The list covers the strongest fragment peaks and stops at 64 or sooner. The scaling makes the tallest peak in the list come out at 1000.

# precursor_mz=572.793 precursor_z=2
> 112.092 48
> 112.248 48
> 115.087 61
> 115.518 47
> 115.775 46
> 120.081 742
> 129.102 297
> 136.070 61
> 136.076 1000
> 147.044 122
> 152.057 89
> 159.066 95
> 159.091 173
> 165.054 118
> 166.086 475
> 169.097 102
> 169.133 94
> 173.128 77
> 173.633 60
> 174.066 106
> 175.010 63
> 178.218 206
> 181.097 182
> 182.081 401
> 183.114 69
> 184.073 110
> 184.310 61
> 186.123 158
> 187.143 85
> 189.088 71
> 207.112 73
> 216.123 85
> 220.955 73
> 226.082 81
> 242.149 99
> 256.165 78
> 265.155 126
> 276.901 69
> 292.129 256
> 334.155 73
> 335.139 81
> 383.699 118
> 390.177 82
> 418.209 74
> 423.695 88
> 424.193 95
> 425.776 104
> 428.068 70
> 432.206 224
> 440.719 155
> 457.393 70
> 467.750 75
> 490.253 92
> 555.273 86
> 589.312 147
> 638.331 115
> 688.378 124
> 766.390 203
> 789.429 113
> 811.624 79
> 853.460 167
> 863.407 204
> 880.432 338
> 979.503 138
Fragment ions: 120.081: imm(F), 136.076: imm(Y), 166.086: y1, 265.155: y2, 292.129: b2, 383.699: b6(2+), 390.177: int FQN, 432.206: b7-17(2+), 440.719: b7(2+), 490.253: b8(2+), 638.331: b5, 766.390: b6, 853.460: y7, 863.407: b7-17, 880.432: b7, 979.503: b8
Shortlist:
* YQKAFQNVF: 0.99
Calculated mass: 1143.5713 Da; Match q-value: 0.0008; Organism: Homo sapiens; Order taken from the database: Y1-Q2, K3-F5

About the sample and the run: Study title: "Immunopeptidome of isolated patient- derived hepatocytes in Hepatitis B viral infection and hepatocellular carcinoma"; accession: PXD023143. Species sampled: Homo sapiens. The sample: extract: HLA-I bound peptides (immunoprecipitation). Undigested sample; no protease applied. The spectra come from Orbitrap Fusion Lumos, and fragmentation was by HCD.